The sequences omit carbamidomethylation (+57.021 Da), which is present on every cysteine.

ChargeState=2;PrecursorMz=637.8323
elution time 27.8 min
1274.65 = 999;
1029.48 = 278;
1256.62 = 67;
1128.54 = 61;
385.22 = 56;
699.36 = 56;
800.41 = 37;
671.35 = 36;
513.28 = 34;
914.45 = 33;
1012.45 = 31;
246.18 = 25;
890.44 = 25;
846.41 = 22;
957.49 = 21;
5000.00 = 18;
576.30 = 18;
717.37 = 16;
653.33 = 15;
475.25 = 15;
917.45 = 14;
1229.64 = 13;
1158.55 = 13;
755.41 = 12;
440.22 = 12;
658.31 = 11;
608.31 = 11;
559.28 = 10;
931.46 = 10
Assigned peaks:
y(2) +VK	246.18
y(4) +ND	475.25
y(5) +T	576.30
y(7) +QW	890.44
b(3) +RLD	385.22
b(4) +Q	513.28
b(5) +W	699.36
b(6) +T	800.41
b(7) +N	914.45
b(8) +D	1029.48
b(9) +V	1128.54
b(8)-NH3	1012.45
precursor	1274.65
Best candidate: RLDQWTNDVK, probability 0.99
Theoretical neutral mass: 1273.6415 Da
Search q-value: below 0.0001
Observed mass: 1273.650 Da

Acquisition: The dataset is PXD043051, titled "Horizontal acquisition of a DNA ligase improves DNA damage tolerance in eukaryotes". Organism: Adineta vaga. Conditions of this sample: material: whole animal soluble protein extract. The protease used was trypsin. The instrument was timsTOF Pro.